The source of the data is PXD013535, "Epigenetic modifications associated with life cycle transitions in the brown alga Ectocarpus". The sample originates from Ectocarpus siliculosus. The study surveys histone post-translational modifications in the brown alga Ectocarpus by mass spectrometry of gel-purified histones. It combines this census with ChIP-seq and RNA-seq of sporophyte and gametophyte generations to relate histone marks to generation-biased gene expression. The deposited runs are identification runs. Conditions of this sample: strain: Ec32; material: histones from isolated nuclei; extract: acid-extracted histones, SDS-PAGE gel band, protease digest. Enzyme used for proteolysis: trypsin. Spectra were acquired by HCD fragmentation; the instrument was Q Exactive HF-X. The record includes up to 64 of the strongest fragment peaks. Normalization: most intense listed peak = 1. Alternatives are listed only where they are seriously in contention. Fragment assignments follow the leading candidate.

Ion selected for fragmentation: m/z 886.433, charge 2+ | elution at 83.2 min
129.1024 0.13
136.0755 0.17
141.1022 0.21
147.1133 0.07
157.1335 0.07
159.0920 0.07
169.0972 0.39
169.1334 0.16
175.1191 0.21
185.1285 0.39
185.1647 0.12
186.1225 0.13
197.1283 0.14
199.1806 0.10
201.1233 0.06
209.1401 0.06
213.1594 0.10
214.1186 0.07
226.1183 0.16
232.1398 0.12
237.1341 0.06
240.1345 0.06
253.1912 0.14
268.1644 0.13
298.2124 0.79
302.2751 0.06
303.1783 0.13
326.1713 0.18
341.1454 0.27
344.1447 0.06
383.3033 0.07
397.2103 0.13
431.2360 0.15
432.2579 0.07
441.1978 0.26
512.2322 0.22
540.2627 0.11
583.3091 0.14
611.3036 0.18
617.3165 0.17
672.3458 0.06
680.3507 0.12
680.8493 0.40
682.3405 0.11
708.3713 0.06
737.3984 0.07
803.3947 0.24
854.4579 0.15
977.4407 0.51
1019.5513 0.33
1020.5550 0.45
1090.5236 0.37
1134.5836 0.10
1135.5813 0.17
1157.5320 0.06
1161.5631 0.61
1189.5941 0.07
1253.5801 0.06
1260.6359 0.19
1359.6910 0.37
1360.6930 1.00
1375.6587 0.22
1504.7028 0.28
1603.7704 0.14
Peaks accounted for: a2 141.1022 | imm. W 159.0920 | b2 169.0972 | y1 175.1191 | y2 232.1398 | b3 268.1644 | y3 303.1783 | internal PVE 326.1713 | internal VED 344.1447 | b4 397.2103 | y4 431.2360 | internal PVED 441.1978 | b5 512.2322 | internal PVEDV 540.2627 | a6 583.3091 | b6 611.3036 | y5 617.3165 | b7 682.3405 | y6 803.3947 | y7 977.4407 | y8 1090.5236 | y9 1161.5631 | y10 1260.6359 | y11 1375.6587 | y12 1504.7028 | y13 1603.7704
Match: APVEDVALC[+71.0371]WWQAGR
ID confidence: fairly confident, 90%
PTMs: propionamide on C9
Chemical formula: C80H118N22O22S
Monoisotopic mass: 1770.8512 Da
Bond coverage: 13 of 14
From protein: START domain-containing protein (Esi_0006_0149, D8LQJ8)
Location: 86-100
Observed mass: 1770.851 Da